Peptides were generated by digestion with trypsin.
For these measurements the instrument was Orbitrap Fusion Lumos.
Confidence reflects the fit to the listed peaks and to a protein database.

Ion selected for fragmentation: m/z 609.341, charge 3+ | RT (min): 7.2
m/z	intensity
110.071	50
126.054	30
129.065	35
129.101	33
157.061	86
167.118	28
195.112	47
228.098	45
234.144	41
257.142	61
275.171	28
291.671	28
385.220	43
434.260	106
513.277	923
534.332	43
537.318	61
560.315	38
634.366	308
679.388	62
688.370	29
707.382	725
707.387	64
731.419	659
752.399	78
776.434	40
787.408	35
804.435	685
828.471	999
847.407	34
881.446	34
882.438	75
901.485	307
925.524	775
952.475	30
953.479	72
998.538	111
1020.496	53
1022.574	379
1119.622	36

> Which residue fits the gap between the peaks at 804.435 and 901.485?
The gap equals 97.050 and corresponds to proline (P), which has a residue mass of 97.053.

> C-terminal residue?
Arginine, written R.

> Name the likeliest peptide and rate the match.
- RIDQPPPPPPPPPPAPR, probability 99%

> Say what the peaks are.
[(537.32, "y5+"), (634.37, "y6+"), (731.42, "y7+"), (828.47, "y8+"), (925.52, "y9+"), (1022.57, "y10+"), (1119.62, "y11+"), (560.32, "y11++"), (385.22, "b3+"), (513.28, "b4+"), (257.14, "b4++"), (707.38, "b6+"), (804.44, "b7+"), (901.49, "b8+"), (998.54, "b9+"), (787.41, "b7-NH3+"), (679.39, "a6+"), (776.43, "a7+"), (167.12, "int. PP-CO"), (195.11, "int. PP")]

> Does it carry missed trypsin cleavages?
Cleavage did not occur after R1; the total is 1.

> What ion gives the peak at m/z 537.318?
m/z 537.318 is y5+: the last 5 residues (PPAPR), charge 1+.

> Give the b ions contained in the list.
b3, b4, b6, b7, b8 and b9.